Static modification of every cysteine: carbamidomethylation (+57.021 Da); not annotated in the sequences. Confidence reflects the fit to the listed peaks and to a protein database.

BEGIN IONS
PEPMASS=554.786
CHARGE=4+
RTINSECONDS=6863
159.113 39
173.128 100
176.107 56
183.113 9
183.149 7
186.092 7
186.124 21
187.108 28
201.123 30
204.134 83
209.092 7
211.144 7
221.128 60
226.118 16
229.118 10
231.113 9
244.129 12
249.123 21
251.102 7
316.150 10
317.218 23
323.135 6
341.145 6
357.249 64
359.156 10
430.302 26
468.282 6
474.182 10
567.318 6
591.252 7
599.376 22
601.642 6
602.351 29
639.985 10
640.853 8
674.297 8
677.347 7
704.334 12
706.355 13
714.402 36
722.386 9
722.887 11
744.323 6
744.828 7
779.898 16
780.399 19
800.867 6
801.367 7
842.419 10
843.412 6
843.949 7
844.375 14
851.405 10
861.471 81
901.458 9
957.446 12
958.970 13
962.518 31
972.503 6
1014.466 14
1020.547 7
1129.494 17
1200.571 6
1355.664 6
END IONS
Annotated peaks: 204.134: y2; 317.218: y3; 159.113: y3^2; 430.302: y4; 602.351: y6; 1020.547: y9; 567.318: y10^2; 640.853: y11^2; 722.386: y12^2; 779.898: y13^2; 843.949: y14^2; 901.458: y15^2; 958.970: y16^2; 677.347: y17^3; 706.355: y18^3; 187.108: b2; 186.124: y2-18; 316.150: internal SLD; 359.156: internal DDK; 474.182: internal DDKD; 722.887: y12^2 13C; 780.399: y13^2 13C
Top hit: VSLDDKDYFLFRDGDILGK, 99%
Formula: C101H154N24O32 | Calculated mass: 2215.1161 Da | Bonds covered: 14 of 18 | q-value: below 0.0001 | Protein match: 10 kDa heat shock protein, mitochondrial (A0A8K2A5H0) | Organism: Dicentrarchus labrax | Observed mass: 2215.115 Da | Residues the ladder does not order: F11-D13, G14-D15, G18-K19
Likely interfering peptide: FTFDLEPLK [z=2] - 249.123: b2; 357.249: y3; 599.376: y5; 714.402: y6; 861.471: y7; 962.518: y8

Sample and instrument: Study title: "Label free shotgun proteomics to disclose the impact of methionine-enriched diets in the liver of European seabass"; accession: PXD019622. Source species: Dicentrarchus labrax. The sample: material: liver; time: 85 days of feeding. The enzyme used for digestion was trypsin. Tandem mass spectra were obtained on Q Exactive.